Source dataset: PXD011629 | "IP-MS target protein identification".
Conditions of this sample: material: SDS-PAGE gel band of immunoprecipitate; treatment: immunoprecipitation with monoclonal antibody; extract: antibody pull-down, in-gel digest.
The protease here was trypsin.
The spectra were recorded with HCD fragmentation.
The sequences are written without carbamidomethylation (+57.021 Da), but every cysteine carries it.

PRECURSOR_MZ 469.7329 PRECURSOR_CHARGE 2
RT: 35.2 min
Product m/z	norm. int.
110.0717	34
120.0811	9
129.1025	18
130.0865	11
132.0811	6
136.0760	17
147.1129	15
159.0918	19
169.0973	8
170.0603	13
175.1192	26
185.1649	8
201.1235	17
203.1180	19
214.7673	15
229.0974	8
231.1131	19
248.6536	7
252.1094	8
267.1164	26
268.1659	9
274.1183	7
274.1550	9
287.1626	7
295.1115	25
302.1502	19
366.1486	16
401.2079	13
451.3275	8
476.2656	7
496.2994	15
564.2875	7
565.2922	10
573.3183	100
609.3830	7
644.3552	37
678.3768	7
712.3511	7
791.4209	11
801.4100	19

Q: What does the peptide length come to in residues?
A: Residues: 8.

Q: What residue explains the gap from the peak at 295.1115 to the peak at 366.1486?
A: It works out to 71.0371, which fits alanine (A) (residue mass 71.0371).

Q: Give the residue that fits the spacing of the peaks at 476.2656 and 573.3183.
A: A gap of 97.0527 fits proline (P), residue mass 97.0528.

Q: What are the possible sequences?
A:
- M[Oxidation]FAPAVMR (prob. 99%)

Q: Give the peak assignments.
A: {"imm(F)": 120.0811, "int AP": 169.0973, "y1": 175.1192, "b2-64": 231.1131, "a2": 267.1164, "int PAV": 268.1659, "y5^2": 287.1626, "b2": 295.1115, "b3-64": 302.1502, "b3": 366.1486, "y4": 476.2656, "y5": 573.3183, "y6": 644.3552, "y7": 791.4209}

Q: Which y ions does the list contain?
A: y1, y4, y5, y6 and y7.

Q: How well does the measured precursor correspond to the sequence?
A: Theory gives m/z 469.7330; the error is then -0.1 ppm.

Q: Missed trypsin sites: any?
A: It has none.

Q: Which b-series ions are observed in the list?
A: b2 and b3.